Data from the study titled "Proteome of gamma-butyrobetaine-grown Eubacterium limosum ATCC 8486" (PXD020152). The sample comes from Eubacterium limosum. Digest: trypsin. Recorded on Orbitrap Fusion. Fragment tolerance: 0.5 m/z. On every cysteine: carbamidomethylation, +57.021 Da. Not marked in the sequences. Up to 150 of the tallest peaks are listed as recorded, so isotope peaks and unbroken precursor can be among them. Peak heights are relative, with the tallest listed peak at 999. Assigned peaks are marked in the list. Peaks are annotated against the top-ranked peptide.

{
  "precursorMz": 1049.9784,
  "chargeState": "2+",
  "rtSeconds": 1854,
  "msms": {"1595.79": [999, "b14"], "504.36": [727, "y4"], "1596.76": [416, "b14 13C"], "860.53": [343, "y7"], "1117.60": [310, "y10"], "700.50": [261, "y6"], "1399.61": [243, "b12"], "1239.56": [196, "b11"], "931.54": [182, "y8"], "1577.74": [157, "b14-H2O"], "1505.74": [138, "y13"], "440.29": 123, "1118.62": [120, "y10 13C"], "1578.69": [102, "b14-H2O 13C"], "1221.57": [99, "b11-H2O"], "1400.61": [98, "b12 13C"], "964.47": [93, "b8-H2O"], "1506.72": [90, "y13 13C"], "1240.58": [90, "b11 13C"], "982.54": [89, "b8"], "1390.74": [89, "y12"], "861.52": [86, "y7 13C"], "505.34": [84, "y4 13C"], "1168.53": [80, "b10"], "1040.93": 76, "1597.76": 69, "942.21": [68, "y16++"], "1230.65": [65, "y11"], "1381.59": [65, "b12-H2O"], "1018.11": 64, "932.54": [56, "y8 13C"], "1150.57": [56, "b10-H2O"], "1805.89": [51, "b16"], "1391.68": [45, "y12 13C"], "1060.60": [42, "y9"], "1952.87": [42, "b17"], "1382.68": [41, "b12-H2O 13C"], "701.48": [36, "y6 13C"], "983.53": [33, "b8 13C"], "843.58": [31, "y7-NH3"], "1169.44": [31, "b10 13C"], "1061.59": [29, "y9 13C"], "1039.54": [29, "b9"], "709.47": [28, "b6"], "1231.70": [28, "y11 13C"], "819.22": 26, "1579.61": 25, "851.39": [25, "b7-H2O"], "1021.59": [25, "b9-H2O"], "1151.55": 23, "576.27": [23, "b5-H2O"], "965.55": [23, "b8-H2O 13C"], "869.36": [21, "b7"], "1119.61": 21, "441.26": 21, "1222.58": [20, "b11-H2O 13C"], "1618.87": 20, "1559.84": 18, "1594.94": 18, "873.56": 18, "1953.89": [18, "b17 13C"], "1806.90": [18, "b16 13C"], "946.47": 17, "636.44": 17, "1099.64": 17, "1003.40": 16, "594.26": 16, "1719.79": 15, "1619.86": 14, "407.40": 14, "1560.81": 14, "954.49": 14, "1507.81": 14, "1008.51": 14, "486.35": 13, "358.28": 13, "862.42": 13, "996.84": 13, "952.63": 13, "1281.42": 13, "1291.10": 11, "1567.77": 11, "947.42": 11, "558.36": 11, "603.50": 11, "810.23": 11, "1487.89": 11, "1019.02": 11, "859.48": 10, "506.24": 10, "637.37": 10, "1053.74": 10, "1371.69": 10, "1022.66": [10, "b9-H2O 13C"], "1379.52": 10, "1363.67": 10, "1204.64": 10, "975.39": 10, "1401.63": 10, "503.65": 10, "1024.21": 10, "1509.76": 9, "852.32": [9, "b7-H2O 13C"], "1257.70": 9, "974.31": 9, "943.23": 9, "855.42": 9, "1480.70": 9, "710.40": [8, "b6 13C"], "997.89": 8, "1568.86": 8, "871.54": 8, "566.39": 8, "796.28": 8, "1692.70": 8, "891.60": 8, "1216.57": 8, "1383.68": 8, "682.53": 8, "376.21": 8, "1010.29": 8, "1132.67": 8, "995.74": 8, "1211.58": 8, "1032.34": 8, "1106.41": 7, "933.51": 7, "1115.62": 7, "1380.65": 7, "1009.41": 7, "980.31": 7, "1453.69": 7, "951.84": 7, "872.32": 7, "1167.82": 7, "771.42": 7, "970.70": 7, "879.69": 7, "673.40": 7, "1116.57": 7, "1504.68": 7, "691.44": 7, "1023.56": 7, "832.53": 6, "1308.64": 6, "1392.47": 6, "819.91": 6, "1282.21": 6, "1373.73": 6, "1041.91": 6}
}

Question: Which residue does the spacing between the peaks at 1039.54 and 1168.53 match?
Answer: The observed gap, 128.99, agrees with the residue mass of glutamate (E), 129.04.

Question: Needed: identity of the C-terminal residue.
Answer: K, that is, lysine.

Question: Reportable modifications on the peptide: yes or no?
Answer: Yes, record oxidation on M17.

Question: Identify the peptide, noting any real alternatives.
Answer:
1. SEYTLDCLGEACPVPLM[Oxidation]K	confident

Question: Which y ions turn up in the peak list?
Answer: y4, y6, y7, y8, y9, y10, y11, y12, y13 and y16.

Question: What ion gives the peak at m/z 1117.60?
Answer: m/z 1117.60 corresponds to y10, i.e. the last 10 residues (GEACPVPLMK), charge 1+.

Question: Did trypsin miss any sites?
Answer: Count: 0.

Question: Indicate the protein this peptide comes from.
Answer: Response regulator SirA (B2M23_03320, A0AAC9QRZ5), residues 2 to 19; the same sequence is also encoded elsewhere (other genes: 1).